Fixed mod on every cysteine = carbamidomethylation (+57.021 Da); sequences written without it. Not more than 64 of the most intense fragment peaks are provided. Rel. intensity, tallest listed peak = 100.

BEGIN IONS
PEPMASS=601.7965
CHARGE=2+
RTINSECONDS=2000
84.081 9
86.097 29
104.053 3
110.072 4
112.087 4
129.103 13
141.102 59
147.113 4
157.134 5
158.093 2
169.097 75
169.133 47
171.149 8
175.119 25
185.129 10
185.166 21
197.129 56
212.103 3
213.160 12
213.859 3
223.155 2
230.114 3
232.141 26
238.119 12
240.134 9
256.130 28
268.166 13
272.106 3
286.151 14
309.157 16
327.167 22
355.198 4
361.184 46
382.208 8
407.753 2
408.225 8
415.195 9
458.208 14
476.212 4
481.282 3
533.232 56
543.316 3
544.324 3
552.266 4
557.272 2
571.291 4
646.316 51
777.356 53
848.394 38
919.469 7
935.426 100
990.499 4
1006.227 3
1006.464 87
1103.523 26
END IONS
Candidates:
  VPASAMLGDEGR	high
Calculated mass: 1201.5761 Da
Matched intensity: 84%
Bonds covered: 11 of 11
Stretches of unproven order: none
Assigned peaks:
86.097 → imm. L/I
104.053 → imm. M
112.087 → imm. R-NH3
141.102 → PA-CO internal
158.093 → y1-NH3
169.097 → PA internal
169.133 → a2
175.119 → y1
197.129 → b2
212.103 → ASA-H2O internal
230.114 → ASA internal
232.141 → y2
238.119 → PAS-H2O internal
256.130 → PAS internal
268.166 → b3
327.167 → PASA internal
355.198 → b4
361.184 → y3
408.225 → b5-H2O
458.208 → PASAM internal
476.212 → y4
533.232 → y5
552.266 → y11++
557.272 → b6
571.291 → PASAML internal
646.316 → y6
777.356 → y7
848.394 → y8
935.426 → y9
1006.464 → y10
1103.523 → y11

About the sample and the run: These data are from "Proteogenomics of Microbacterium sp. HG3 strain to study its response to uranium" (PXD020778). This one is from Microbacterium sp. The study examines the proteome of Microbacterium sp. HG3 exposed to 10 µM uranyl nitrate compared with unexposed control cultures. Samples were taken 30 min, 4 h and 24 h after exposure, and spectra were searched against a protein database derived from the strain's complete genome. Sample conditions: strain: HG3. Protease used: trypsin. MS used: Q Exactive HF.